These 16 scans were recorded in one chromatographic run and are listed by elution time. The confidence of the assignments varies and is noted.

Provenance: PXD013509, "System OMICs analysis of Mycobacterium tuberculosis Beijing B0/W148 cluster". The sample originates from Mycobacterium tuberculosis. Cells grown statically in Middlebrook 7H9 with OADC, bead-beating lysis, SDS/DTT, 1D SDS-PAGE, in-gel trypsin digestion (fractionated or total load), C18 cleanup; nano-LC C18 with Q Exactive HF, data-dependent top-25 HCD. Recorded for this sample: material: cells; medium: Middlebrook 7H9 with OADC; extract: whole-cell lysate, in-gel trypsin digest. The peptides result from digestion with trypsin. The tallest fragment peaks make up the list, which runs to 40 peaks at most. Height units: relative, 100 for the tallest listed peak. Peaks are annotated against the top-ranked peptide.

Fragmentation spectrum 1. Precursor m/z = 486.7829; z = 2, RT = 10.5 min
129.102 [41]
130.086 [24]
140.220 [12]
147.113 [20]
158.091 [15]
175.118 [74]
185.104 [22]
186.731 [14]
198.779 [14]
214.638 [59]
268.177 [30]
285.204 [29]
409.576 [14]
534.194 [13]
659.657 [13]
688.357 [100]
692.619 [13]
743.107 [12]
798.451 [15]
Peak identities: -
Best candidate: no peptide assigned

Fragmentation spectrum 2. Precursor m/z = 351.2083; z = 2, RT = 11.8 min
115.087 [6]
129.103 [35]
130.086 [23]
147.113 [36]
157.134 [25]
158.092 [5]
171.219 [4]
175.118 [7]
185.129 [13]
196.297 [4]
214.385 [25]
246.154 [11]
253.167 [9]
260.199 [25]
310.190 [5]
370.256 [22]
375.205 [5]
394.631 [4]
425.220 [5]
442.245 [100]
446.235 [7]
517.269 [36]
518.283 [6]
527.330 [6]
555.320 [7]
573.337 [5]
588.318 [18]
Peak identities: -
Best candidate: not identified

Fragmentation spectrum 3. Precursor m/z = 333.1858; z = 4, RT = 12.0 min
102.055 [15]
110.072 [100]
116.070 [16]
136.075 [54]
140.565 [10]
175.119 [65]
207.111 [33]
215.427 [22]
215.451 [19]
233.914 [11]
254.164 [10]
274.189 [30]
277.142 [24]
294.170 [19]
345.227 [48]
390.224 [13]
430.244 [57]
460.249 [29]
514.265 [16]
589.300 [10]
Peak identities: -
Best candidate: no reliable match

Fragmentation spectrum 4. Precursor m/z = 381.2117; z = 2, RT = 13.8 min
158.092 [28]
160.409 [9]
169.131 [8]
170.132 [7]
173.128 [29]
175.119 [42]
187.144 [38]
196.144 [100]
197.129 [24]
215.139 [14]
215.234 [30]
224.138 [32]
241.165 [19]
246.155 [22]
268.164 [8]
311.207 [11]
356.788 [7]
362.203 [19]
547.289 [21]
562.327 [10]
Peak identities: y1 (175.119), a2 (187.144), y1-NH3 (158.092), b2-H2O (197.129), y2 (246.155), y5 (547.289), b2 (215.139)
Best candidate: TLTAEAR, probability 45%

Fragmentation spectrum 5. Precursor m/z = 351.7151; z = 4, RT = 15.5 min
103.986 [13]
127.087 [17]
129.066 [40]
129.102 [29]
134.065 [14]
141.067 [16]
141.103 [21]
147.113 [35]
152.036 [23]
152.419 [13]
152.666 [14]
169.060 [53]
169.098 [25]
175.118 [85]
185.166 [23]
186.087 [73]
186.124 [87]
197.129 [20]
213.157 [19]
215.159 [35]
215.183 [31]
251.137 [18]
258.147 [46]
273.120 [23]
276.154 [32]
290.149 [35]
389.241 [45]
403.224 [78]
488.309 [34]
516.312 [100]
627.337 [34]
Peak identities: -
Best candidate: unidentified

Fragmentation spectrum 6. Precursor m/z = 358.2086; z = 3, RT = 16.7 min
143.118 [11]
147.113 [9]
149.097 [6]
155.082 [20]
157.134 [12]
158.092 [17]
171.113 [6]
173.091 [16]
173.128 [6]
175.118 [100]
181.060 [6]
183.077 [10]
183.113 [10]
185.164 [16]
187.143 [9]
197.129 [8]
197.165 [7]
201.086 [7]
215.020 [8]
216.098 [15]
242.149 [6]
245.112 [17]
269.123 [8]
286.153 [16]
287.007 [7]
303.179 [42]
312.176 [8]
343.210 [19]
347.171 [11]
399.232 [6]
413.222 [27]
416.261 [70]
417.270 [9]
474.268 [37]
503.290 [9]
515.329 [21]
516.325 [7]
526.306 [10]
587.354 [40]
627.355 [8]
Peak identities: y1 (175.118), y1-NH3 (158.092), b2 (216.098), y4 (503.290), b3-H2O (269.123), int(AGI) (242.149)
Best candidate: SQAGIIQLSR, probability 30%

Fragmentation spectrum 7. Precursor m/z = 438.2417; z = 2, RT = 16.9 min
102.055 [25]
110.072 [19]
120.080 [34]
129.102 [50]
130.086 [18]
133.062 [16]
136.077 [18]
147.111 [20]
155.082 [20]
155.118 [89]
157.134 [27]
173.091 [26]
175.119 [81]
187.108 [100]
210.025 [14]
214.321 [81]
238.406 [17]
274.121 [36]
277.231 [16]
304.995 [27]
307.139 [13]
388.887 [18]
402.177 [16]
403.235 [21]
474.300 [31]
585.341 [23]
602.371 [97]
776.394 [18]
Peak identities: -
Best candidate: no reliable match

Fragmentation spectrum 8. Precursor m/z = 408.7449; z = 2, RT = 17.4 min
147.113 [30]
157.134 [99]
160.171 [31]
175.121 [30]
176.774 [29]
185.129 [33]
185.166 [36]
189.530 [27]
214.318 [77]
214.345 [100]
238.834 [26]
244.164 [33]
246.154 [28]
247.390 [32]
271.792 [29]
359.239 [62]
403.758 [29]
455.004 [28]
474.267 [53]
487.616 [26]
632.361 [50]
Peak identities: a2 (157.134), y6 (632.361), b2 (185.129), y2 (244.164), y1 (147.113)
Best candidate: AISTVTPK, probability 45%

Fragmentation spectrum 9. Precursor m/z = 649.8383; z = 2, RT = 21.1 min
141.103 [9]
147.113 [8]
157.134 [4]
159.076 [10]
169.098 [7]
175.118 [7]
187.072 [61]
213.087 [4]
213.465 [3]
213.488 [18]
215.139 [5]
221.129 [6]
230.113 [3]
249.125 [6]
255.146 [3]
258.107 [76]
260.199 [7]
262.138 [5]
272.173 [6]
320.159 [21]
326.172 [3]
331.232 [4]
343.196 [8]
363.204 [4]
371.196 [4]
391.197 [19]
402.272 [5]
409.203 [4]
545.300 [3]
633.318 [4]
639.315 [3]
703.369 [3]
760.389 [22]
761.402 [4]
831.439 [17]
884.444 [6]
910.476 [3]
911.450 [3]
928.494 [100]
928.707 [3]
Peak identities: -
Best candidate: no reliable match

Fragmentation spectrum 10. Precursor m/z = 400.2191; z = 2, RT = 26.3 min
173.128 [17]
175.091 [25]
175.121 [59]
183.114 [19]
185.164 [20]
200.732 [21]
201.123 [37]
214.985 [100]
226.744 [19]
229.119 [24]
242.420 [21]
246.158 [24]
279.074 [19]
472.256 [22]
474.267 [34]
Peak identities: y1 (175.121), a2 (201.123), b2 (229.119), y2 (246.158), y4 (472.256)
Best candidate: IDVPEAR, probability 65%

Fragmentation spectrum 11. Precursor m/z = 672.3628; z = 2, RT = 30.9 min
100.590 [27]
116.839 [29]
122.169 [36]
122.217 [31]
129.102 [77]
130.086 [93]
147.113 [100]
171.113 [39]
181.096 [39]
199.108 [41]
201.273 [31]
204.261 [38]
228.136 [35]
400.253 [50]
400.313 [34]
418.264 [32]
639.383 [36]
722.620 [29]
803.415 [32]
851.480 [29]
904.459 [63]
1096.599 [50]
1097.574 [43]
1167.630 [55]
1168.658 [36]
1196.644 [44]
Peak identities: -
Best candidate: not identified

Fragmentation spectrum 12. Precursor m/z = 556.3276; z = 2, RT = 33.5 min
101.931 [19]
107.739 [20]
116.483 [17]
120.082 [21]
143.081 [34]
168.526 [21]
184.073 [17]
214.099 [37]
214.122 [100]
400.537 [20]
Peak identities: -
Best candidate: no reliable match

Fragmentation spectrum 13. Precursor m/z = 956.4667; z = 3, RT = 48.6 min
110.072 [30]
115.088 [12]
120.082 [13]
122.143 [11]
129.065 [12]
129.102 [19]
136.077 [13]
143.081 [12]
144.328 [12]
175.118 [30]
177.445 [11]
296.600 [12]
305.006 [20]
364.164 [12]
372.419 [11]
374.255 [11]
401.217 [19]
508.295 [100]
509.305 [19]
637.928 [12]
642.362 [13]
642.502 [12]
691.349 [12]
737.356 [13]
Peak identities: y4 (508.295), immonium H (110.072), y1 (175.118), y7 (737.356), immonium Y (136.077), immonium F (120.082), b2 (143.081), a2 (115.088)
Best candidate: AATPAYDFRPFIIADADTGHGGDPHVR, probability 60%

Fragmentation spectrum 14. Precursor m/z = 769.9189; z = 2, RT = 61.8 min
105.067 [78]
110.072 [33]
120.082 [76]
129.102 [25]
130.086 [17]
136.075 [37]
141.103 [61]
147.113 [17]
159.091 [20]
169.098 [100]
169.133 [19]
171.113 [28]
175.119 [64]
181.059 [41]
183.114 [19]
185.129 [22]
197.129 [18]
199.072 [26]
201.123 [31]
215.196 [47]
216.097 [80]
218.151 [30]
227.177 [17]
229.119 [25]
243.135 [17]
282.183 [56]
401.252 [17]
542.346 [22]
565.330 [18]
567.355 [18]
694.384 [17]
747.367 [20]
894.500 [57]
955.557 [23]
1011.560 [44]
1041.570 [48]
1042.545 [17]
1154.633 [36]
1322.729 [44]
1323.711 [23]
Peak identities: -
Best candidate: unidentified

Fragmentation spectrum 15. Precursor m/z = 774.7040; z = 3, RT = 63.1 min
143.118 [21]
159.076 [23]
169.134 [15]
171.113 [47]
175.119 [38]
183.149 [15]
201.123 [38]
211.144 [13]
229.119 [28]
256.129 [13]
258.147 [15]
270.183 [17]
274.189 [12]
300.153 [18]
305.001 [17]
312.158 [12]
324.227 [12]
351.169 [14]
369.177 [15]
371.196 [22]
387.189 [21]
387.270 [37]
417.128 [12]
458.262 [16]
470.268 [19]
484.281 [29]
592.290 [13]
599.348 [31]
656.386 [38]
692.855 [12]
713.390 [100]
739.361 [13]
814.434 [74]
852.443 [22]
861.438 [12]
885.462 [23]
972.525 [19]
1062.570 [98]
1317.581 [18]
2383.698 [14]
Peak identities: -
Best candidate: no reliable match
Seems to contain ions of: VAVEALYDAADDDSATGGPDLVR, 3+, precursor 774.03. Ions: b2 (171.113), y1 (175.119), b3 (270.183), y2 (274.189), y3 (387.270), y5 (599.348), y7 (713.390), b8 (861.438)

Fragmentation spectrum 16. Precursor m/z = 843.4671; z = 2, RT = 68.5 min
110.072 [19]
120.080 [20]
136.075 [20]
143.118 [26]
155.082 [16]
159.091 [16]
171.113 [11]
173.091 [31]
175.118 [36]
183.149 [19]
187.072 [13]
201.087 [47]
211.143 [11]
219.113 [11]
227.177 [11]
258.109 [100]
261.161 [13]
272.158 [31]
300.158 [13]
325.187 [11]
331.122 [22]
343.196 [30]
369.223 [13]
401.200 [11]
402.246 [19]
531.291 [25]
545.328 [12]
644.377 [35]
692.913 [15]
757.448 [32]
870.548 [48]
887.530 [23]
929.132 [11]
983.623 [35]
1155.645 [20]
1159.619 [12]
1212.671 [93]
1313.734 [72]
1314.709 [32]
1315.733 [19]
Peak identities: -
Best candidate: no reliable match
Seems to contain ions of: AEGLTGGDILLLENIR, 2+, precursor 842.47. Ions: y1 (175.118), b2 (201.087), b3 (258.109), y3 (402.246), y4 (531.291), y5 (644.377), y8 (983.623), y12 (1313.734)